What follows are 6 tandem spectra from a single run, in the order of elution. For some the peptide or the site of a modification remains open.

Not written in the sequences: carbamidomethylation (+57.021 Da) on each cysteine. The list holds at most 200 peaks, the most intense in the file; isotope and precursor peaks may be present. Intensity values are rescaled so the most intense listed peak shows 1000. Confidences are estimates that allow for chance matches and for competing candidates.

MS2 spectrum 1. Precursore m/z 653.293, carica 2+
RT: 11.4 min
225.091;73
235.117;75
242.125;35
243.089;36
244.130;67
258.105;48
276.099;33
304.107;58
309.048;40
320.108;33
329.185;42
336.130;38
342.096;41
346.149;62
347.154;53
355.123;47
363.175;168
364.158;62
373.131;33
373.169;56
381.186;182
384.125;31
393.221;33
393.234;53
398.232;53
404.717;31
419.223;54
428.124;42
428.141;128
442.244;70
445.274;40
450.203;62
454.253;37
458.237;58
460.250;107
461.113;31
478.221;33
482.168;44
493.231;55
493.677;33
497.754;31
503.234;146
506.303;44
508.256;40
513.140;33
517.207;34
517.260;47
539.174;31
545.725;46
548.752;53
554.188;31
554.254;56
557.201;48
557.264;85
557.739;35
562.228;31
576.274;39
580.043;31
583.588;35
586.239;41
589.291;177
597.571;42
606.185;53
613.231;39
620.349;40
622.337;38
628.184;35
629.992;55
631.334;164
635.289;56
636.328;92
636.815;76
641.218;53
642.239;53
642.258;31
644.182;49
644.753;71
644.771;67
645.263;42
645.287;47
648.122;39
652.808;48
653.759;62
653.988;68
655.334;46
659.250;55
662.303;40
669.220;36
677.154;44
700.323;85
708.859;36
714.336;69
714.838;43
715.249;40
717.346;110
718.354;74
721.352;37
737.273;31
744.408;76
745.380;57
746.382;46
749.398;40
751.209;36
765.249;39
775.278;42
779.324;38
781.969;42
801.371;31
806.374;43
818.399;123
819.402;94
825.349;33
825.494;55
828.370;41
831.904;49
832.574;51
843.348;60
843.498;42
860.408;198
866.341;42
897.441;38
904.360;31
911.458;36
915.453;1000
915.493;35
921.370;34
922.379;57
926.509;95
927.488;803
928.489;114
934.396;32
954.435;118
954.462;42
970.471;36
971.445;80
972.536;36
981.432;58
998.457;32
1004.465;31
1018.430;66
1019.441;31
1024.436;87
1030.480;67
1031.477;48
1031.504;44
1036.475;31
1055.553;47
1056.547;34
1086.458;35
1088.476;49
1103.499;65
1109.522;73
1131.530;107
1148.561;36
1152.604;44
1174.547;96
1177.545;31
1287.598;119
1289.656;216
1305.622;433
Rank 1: SSTDPTQEGEVR
Confidence in the match: 90%
Alternative assignments: nothing close
Chemical formula: C51H84N16O24
Residues whose order the peaks leave open: G9-R12
Annotation: y8 = 915.45, y5 = 589.29, y7 = 818.40, y6 = 717.35, y4 = 460.25, y10 = 1131.53, y7 M+1 = 819.40, y10-H2O(2+) = 557.26, y6-NH3 = 700.32, y6 M+1 = 718.35, y4-H2O = 442.24, y9 = 1030.48, y8(2+) = 458.24, b3-H2O = 258.11, y9 M+1 = 1031.48, y8-H2O = 897.44, b4-H2O = 373.13, y7-NH3 = 801.37

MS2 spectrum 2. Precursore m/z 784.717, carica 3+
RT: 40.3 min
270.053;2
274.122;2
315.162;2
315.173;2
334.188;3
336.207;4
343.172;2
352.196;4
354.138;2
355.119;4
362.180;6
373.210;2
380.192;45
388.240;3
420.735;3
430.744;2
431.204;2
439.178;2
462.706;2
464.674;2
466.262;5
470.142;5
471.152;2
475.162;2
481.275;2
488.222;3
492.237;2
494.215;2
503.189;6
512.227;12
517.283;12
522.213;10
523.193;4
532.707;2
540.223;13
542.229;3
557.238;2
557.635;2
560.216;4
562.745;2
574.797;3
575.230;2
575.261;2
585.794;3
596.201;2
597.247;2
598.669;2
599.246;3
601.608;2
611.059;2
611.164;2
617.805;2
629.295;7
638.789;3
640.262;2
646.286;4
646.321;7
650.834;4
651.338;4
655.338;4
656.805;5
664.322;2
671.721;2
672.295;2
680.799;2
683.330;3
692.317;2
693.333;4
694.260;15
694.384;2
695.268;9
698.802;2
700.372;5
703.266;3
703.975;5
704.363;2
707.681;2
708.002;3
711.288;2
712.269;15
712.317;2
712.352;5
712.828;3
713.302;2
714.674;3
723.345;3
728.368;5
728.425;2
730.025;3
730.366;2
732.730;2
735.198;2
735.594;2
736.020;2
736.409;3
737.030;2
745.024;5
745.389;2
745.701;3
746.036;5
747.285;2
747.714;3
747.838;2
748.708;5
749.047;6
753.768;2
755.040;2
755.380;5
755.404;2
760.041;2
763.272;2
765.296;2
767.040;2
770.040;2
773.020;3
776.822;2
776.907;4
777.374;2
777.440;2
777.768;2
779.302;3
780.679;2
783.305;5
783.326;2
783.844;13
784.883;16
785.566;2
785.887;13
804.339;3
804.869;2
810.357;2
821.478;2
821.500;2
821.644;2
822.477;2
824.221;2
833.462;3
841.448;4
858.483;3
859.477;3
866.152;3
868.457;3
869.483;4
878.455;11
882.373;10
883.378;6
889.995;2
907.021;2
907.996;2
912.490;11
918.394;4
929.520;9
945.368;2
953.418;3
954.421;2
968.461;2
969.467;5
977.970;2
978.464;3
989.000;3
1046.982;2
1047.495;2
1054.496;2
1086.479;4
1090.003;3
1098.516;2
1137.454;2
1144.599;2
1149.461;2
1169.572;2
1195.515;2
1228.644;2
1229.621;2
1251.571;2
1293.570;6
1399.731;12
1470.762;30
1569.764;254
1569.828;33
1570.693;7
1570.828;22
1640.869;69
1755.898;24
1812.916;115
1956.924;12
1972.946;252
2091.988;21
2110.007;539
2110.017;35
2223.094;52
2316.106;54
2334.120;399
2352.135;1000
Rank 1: ELHCGDAVAVNQEALVEEGRR
Confidence in the match: 99%
Alternative assignments: nothing close
Chemical formula: C96H158N32O35S
Residues whose order the peaks leave open: N11-E13, G19-R21
Annotation: precursor = 2352.14, y19 = 2110.01, y18 = 1972.95, y17 = 1812.92, y15 = 1640.87, y20 = 2223.09, b3 = 380.19, y14 = 1569.83, y13 = 1470.76, y16 = 1755.90, y14 M+1 = 1570.83, y19-H2O = 2091.99, b6 = 712.27, b6-H2O = 694.26, b4 = 540.22, a4 = 512.23, y12 = 1399.73, y4 = 517.28, y16(2+) = 878.46, y8-NH3 = 912.49, b4-H2O = 522.21, b8 = 882.37, b6-H2O M+1 = 695.27, y8 = 929.52, y5 = 646.32, y5-NH3 = 629.30, b3-H2O = 362.18, b8 M+1 = 883.38, y12(2+) = 700.37, y6-NH3 = 728.37, internal-HCGD = 470.14, y11(2+) M+1 = 651.34, internal-HCG = 355.12, a3 = 352.20, y14-NH3(2+) = 776.91, y11(2+) = 650.83, y7-NH3 = 841.45, y3 = 388.24, y7 = 858.48, y7-H2O(2+) = 420.74, y18-NH3(2+) = 978.46, b12-H2O(2+) = 638.79, b9 = 953.42, y6 = 745.39, b7-H2O = 765.30, b9 M+1 = 954.42, b13(2+) = 712.32, b5 = 597.25, b14(2+) = 747.84, internal-EGR = 343.17, y18-H2O(2+) = 977.97

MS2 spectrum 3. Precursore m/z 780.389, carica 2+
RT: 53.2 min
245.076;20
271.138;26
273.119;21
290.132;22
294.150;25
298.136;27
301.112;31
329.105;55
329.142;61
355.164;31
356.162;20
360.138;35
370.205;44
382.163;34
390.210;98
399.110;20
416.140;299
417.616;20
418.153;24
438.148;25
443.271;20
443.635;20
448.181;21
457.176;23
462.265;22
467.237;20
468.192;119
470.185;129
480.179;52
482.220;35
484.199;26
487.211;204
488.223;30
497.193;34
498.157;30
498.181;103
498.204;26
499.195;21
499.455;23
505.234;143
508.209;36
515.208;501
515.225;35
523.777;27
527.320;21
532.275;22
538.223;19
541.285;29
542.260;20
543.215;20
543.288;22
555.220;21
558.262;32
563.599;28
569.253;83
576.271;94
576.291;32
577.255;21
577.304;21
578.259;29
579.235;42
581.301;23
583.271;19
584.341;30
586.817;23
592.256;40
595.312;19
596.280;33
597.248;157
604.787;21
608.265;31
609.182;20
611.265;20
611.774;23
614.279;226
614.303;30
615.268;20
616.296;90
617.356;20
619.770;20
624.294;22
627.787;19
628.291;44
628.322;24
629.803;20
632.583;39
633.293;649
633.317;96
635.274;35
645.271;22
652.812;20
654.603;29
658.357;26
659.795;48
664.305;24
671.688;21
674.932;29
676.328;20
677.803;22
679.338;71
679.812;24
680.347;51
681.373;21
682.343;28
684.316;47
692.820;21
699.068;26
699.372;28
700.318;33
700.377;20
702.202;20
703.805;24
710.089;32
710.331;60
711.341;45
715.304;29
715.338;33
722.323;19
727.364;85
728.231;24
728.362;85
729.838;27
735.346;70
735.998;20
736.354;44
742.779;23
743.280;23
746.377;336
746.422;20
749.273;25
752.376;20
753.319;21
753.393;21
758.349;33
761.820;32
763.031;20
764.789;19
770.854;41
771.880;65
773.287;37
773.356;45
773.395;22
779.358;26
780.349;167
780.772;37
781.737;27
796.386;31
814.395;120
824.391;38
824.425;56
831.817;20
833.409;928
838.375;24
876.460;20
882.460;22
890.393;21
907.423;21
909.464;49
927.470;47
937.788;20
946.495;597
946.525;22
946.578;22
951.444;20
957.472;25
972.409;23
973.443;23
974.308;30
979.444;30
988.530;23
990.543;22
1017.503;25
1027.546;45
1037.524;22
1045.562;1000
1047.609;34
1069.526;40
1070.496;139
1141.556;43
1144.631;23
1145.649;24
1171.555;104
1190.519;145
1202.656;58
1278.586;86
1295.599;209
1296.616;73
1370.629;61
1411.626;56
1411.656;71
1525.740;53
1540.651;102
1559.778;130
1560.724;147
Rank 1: DENGVVLSLGADSQR
Confidence in the match: 99%
Alternative assignments: nothing close
Chemical formula: C63H106N20O26
Residues whose order the peaks leave open: D1-E2, N3-G4, S13-R15
Annotation: y10 = 1045.56, y8 = 833.41, y6 = 633.29, y9 = 946.50, b5 = 515.21, y7 = 746.38, b4 = 416.14, b6 = 614.28, a5 = 487.21, b6-NH3 = 597.25, y4 = 505.23, b8 = 814.40, b5-NH3 = 498.18, y3 = 390.21, y5 = 576.27, b7 = 727.36, y7-H2O = 728.36, precursor-NH3(2+) = 771.88, b7-NH3 = 710.33, b9-H2O = 909.46, b9 = 927.47, y10-H2O = 1027.55, b7-NH3 M+1 = 711.34, internal-NGVV = 370.21, b5-H2O = 497.19, y5-H2O = 558.26, internal-ENG = 301.11, b8-H2O = 796.39, internal-NGV = 271.14, y13(2+) = 658.36, y11 = 1144.63, b11-H2O = 1037.52, b4-NH3 = 399.11, b2 = 245.08

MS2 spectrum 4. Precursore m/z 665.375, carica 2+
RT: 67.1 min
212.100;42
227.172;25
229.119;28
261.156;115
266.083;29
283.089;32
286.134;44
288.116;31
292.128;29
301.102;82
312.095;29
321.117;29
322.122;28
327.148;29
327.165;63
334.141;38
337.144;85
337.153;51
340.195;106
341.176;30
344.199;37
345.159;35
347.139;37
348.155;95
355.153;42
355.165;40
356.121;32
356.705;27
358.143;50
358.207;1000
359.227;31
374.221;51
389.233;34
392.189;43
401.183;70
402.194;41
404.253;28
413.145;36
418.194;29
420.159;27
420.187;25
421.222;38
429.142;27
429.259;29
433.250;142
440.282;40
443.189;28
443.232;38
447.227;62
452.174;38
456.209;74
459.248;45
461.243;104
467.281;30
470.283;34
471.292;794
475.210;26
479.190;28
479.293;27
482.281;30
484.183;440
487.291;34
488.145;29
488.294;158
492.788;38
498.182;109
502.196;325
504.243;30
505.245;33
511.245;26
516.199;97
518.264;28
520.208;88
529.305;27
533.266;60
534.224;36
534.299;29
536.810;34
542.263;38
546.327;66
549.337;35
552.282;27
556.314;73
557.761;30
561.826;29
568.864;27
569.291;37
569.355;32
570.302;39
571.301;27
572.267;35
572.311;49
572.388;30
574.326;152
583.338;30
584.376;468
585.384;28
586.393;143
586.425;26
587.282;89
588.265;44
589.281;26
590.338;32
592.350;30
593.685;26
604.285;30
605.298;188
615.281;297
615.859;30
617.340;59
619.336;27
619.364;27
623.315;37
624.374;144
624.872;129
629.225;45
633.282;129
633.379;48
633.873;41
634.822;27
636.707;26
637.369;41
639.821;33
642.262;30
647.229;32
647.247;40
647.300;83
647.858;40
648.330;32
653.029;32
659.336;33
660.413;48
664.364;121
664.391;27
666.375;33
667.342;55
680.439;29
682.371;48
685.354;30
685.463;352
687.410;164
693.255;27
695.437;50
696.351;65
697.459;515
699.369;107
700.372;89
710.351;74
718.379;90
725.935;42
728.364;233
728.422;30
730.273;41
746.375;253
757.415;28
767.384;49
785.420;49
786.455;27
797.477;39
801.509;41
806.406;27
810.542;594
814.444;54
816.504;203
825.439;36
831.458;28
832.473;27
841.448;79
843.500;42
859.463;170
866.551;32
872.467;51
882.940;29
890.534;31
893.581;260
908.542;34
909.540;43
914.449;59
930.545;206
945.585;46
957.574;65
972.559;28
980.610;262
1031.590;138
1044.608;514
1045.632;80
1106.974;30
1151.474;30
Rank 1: EGVSM(+15.99)LILLPNK
Confidence in the match: 99%
Alternative assignments: nothing close
Chemical formula: C59H104N14O18S
Residues whose order the peaks leave open: E1-V3, N11-K12
Annotation: y3 = 358.21, y4 = 471.29, y7 = 810.54, y6 = 697.46, y9 = 1044.61, y5 = 584.38, b5-H2O = 502.20, b6-H2O = 615.28, y9-CH4SO = 980.61, y8-CH4SO = 893.58, b7 = 746.38, b7-H2O = 728.36, a6 = 605.30, b8 = 859.46, b6 = 633.28, y2 = 261.16, y3-H2O = 340.20, internal-SM(+15.99)LI = 461.24, internal-SM(+15.99)L = 348.16, a7 = 718.38, b5 = 520.21, b8-H2O = 841.45, b5-CH4SO = 456.21, y8 = 957.57, internal-VSM(+15.99)L = 447.23, precursor-CH4SO(2+) = 633.38, b7-CH4SO = 682.37, b4-H2O = 355.17, internal-VSM(+15.99) = 334.14, b6-CH4SO = 569.29, internal-M(+15.99)LIL = 487.29, b9-CH4SO = 908.54, y6-NH3 = 680.44, a8 = 831.46, y5 M+1 = 585.38, y8(2+) = 479.29

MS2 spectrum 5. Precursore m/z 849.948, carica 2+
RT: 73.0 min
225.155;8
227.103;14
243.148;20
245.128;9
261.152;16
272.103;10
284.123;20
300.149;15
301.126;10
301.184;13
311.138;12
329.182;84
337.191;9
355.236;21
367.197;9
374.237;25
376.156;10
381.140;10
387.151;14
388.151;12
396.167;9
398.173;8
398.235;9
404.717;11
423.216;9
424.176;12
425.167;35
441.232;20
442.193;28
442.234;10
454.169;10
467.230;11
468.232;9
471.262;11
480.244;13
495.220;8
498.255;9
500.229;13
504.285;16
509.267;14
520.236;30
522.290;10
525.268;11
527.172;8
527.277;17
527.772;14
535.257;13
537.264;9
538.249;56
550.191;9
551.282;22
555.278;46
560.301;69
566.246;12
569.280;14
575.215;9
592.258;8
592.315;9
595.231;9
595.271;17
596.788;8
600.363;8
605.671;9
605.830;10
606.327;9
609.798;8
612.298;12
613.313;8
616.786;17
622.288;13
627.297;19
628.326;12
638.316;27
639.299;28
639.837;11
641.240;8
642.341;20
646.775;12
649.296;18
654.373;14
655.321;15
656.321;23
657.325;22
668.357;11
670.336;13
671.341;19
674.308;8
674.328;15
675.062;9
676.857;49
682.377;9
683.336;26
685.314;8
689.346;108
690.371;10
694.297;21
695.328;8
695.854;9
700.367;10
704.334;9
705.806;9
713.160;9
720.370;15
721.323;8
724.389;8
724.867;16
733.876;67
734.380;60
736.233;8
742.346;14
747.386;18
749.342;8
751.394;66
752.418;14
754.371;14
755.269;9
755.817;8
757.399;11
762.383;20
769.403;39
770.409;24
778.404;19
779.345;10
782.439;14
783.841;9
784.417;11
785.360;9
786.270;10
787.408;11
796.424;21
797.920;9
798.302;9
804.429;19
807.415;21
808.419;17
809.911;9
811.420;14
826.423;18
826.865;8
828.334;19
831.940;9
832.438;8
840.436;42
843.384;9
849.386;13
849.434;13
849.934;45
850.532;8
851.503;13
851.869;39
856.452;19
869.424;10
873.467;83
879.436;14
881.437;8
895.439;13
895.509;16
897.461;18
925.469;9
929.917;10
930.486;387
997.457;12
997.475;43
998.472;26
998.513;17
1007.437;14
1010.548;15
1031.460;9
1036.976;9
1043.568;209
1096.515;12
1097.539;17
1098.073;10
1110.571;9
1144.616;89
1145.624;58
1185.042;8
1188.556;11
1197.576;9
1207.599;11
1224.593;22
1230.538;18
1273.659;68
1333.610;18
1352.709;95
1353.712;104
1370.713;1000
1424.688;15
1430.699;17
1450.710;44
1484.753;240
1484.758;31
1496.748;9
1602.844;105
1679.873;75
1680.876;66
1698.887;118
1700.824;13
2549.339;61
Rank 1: TLNPETLGALEGELNK
Confidence in the match: 99%
Alternative assignments: nothing close
Chemical formula: C73H123N19O27
Residues whose order the peaks leave open: T1-L2, G12-E13, N15-K16
Annotation: y13 = 1370.71, y9 = 930.49, y10 = 1043.57, precursor = 1698.89, y6 = 689.35, y13-H2O M+1 = 1353.71, y13-H2O = 1352.71, y11 = 1144.62, b3 = 329.18, y8 = 873.47, y5 = 560.30, y12 = 1273.66, y14-H2O(2+) = 733.88, b7-H2O = 751.39, y14-H2O(2+) M+1 = 734.38, y11 M+1 = 1145.62, b5-NH3 = 538.25, y13-H2O(2+) = 676.86, b5 = 555.28, b7 = 769.40, y14 = 1484.76, b6-NH3 = 639.30, internal-NPET = 442.19, b6-H2O = 638.32, y3 = 374.24, b7 M+1 = 770.41, b6 = 656.32, internal-LGAL = 355.24, internal-PETL = 441.23, y6-H2O = 671.34, y8-NH3 = 856.45, b9 = 897.46, b8 = 826.42, a5 = 527.28, y2 = 261.15, b10 = 1010.55, internal-PE = 227.10, b9-H2O = 879.44, a3 = 301.18, y12-H2O(2+) = 628.33, y7-H2O = 784.42, y10(2+) = 522.29, internal-PETL M+1 = 442.23, internal-PETLG = 498.26, b5-H2O = 537.26

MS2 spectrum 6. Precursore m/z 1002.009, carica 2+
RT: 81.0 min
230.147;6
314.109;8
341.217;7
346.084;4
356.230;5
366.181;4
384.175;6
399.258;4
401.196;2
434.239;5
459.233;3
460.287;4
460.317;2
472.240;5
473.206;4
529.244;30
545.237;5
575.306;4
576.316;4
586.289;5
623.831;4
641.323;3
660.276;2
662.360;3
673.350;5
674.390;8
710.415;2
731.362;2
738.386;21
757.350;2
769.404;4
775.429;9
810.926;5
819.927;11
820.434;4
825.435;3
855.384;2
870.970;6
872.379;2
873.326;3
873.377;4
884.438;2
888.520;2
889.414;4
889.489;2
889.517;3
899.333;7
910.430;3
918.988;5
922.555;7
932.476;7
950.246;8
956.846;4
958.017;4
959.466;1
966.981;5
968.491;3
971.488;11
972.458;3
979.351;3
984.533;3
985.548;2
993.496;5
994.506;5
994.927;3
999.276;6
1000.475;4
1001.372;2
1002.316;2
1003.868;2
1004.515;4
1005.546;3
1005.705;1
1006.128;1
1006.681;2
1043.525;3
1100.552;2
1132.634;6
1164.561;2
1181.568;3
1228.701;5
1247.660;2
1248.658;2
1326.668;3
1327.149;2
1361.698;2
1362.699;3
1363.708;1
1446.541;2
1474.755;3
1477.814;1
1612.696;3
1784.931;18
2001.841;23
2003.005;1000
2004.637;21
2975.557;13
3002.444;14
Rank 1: AFFYIDDKDLTVDITAR
Confidence in the match: 60%
Alternative assignments: another sequence or form, probability 40%
Annotation: precursor = 2003.01, b4 = 529.24, y15 = 1784.93, y7 = 775.43, y6 = 674.39, precursor-NH3(2+) = 993.50, b3 = 366.18, y5 = 575.31, y11(2+) = 623.83, y4 = 460.29, y13 = 1474.76, y12 M+1 = 1362.70, y12 = 1361.70, y9-H2O = 985.55, b6 = 757.35, y8 = 888.52, y15-NH3(2+) = 884.44, b7 = 872.38, y12 M+2 = 1363.71

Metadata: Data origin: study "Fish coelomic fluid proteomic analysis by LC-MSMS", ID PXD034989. The protease here was trypsin. For these measurements the instrument was timsTOF Pro.